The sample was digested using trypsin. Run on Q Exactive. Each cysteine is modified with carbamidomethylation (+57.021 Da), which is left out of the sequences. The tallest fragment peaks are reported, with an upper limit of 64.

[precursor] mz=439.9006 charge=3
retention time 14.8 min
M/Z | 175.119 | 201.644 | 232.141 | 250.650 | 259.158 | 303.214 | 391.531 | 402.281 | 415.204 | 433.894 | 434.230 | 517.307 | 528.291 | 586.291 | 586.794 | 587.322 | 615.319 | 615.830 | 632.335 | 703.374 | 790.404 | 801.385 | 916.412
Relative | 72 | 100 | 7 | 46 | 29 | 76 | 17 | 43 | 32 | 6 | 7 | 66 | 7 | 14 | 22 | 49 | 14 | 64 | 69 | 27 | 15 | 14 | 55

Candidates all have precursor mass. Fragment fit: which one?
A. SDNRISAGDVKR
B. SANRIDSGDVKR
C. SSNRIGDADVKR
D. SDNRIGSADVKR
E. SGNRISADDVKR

SGNRISADDVKR, labeled E. Matches among the b and y ions: 10 for A, 9 for B, 11 for C, 10 for D and 16 for E.

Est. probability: 0.99
Assigned peaks: 175.119 (y1), 303.214 (y2), 402.281 (y3), 201.644 (y3++), 517.307 (y4), 259.158 (y4++), 632.335 (y5), 703.374 (y6), 790.404 (y7), 587.322 (y10++), 615.830 (y11++), 415.204 (b4), 528.291 (b5), 615.319 (b6), 801.385 (b8), 916.412 (b9), 433.894 (precursor-H2O+++), 434.230 (precursor-H2O+++ isotope)